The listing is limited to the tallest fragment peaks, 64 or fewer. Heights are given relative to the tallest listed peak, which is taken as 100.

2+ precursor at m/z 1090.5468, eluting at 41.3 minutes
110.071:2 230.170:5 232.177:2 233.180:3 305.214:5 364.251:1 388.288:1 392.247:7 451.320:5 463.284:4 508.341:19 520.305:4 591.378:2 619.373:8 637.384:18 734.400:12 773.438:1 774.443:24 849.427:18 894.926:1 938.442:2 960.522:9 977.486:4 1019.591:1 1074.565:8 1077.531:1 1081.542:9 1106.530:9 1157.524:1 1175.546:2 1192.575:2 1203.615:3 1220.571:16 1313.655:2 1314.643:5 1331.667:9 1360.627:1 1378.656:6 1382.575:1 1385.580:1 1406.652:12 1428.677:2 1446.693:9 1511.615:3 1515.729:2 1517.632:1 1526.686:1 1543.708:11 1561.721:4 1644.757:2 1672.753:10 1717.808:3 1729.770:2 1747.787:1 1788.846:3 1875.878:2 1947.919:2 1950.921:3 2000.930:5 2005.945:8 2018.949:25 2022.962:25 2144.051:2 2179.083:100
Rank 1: (+304.21)-SAGVDDQENWHEGK(+304.21)
Match probability: 99%
Formula: C81[13C]14H144N22[15N]4O32 | Theoretical neutral mass: 2179.0791 Da | Intensity explained: 57% | Backbone bonds with an ion: 13 of 13 | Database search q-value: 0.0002 | Source protein: Cytosol aminopeptidase (Lap3, Q68FS4) | Location: 105-118 | Taxon: Rattus norvegicus | Precursor neutral mass: 2179.079 Da | Order taken from the database: none
Fragment annotation:
451.320 y1
508.341 y2
637.384 y3
774.443 y4
960.522 y5
1074.565 y6
1203.615 y7
1331.667 y8
1446.693 y9
1561.721 y10
1717.808 y12
1788.846 y13
894.926 y13²⁺
392.247 b1
463.284 b2
520.305 b3
619.373 b4
734.400 b5
849.427 b6
977.486 b7
1106.530 b8
1220.571 b9
1406.652 b10
1543.708 b11
1672.753 b12
1729.770 b13
1313.655 y8-H2O
1314.643 y8-NH3
1428.677 y9-H2O
1526.686 b11-NH3
364.251 a1
591.378 a4
1192.575 a9
1378.656 a10
1644.757 a12
1081.542 precursor-H2O²⁺
110.071 Imm-H
305.214 tag ion

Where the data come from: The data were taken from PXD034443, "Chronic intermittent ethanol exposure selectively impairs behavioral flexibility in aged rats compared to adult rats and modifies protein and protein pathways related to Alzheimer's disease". The sample was sourced from Rattus norvegicus. Experimental condition: material: hippocampus; time: young adult (8 weeks old at start); tmt mix: ethanol gavage and water gavage rats; fraction: 12. Protease: trypsin. These spectra were measured on Q Exactive HF.